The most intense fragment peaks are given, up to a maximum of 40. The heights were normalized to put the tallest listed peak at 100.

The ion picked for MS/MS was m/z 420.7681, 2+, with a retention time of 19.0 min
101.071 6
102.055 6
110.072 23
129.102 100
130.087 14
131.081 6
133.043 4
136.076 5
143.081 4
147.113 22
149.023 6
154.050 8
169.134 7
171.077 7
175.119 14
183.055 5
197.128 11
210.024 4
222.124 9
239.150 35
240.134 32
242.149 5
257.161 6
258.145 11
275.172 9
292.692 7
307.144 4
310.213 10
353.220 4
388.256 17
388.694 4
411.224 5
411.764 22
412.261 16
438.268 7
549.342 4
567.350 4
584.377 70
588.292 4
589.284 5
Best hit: QKPVLQK (near certain, 98%)
Modified residues: none
Calculated mass: 839.5229 Da
Precursor error: -1.5 ppm
Bond coverage: 4 of 6
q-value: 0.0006
Protein match: 2-oxoglutarate dehydrogenase complex component E1 (Ogdh, Q60597)
Position in protein: 533-539
Measured neutral mass: 839.522 Da
Marked peaks:
a1 101.07
y1-H2O 129.10
y1-NH3 130.09
y1 147.11
PV-CO internal 169.13
PV internal 197.13
b2-H2O 239.15
b2-NH3 240.13
LQ internal 242.15
b2 257.16
y2-NH3 258.15
y2 275.17
y5^2 292.69
PVL internal 310.21
y3 388.26
parent-H2O^2 411.76
PVLQ internal 438.27
b5-NH3 549.34
y5-NH3 567.35
y5 584.38

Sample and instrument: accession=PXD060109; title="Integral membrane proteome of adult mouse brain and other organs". The sample originates from Mus musculus. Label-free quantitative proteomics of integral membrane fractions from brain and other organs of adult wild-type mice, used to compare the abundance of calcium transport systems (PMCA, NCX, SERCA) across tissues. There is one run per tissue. Sample conditions: genotype: wild type; material: kidney; extract: integral membrane fraction (carbonate-extracted); time: adult. The sample was digested using trypsin.